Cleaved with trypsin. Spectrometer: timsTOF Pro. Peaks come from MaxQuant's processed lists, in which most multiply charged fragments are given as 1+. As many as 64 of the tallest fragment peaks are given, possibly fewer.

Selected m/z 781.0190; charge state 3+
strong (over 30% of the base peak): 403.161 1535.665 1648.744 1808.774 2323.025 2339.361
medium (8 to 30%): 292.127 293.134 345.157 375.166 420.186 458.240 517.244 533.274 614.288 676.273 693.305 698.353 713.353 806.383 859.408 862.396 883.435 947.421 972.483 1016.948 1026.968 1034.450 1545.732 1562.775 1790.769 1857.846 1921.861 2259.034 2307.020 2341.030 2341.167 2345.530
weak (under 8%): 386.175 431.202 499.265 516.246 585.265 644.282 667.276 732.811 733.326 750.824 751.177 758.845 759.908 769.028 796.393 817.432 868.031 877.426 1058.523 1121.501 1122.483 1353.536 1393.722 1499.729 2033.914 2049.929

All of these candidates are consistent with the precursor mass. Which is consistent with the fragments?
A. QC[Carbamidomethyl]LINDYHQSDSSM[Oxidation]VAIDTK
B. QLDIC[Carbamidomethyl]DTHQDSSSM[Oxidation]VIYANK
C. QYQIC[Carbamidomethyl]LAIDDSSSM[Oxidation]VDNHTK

It is C, QYQIC[Carbamidomethyl]LAIDDSSSM[Oxidation]VDNHTK.

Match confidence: 99%
Annotated peaks:
* 292.13 = b2+
* 345.16 = int C[Carbamidomethyl]LA
* 403.16 = b3-NH3+
* 420.19 = b3+
* 458.24 = int IC[Carbamidomethyl]LA
* 499.27 = y4+
* 516.25 = b4-NH3+
* 533.27 = b4+
* 614.29 = y5+
* 667.28 = y12-H2O++
* 676.27 = y12++
* 693.31 = b5+
* 713.35 = y6+
* 732.81 = y13++
* 796.39 = y7-CH4SO+
* 806.38 = b6+
* 859.41 = b7-H2O+
* 877.43 = b7+
* 947.42 = y8+
* 972.48 = b8-H2O+
* 1016.95 = y18-NH3++
* 1034.45 = y9+
* 1121.50 = y10+
* 1535.67 = y14+
* 1648.74 = y15+
* 1790.77 = y16-H2O+
* 1808.77 = y16+
* 1921.86 = y17+
* 2049.93 = y18+
* 2341.03 = precursor+